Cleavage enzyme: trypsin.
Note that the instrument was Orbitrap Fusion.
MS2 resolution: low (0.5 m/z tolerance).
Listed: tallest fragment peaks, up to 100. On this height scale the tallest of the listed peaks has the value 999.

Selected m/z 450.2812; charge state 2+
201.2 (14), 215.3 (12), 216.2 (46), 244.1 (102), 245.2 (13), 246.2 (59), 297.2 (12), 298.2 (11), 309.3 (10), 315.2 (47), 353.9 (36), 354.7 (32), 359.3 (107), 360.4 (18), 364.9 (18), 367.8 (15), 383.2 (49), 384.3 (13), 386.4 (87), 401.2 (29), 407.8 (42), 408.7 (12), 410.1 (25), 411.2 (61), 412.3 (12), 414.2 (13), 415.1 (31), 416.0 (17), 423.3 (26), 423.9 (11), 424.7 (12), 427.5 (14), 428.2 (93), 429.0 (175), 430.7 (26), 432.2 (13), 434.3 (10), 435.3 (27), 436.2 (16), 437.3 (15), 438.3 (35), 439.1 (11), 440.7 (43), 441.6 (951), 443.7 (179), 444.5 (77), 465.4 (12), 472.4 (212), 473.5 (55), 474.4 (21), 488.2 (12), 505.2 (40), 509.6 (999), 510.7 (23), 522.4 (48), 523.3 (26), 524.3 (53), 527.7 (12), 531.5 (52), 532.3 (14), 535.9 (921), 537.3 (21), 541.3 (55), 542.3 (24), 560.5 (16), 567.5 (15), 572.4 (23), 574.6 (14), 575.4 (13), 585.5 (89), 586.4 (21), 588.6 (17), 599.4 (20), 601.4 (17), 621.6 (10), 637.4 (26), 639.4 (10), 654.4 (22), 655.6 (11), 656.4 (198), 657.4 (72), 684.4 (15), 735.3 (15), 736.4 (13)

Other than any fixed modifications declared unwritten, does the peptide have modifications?
None.

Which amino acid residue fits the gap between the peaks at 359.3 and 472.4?
Gap of 113.1 observed, consistent with residue mass 113.1 for leucine or isoleucine (L/I).

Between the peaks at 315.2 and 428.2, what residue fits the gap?
The two peaks differ by 113.0; this matches leucine or isoleucine (L/I), residue mass 113.1.

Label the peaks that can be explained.
246.2 y2+, 359.3 y3+, 472.4 y4+, 585.5 y5+, 656.4 y6+, 386.4 y7++, 244.1 b2+, 315.2 b3+, 428.2 b4+, 541.3 b5+, 654.4 b6+, 411.2 b4-NH3+, 524.3 b5-NH3+, 637.4 b6-NH3+, 216.2 a2+, 441.6 parent-H2O++, 360.4 y3+ isotope, 412.3 b4-NH3+ isotope, 473.5 y4+ isotope, 542.3 b5+ isotope, 586.4 y5+ isotope, 655.6 b6+ isotope, 657.4 y6+ isotope

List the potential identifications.
  QDAILLVK | 99%

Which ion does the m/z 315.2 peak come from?
At m/z 315.2 the ion is b3+, which denotes the first 3 residues (QDA), charge 1+.

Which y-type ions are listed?
y2, y3, y4, y5, y6 and y7.

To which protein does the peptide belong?
ADP-ribose pyrophosphatase (B2M23_07395, A0AAC9QT93), residues 78 to 85.

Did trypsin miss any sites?
Missed sites: 0.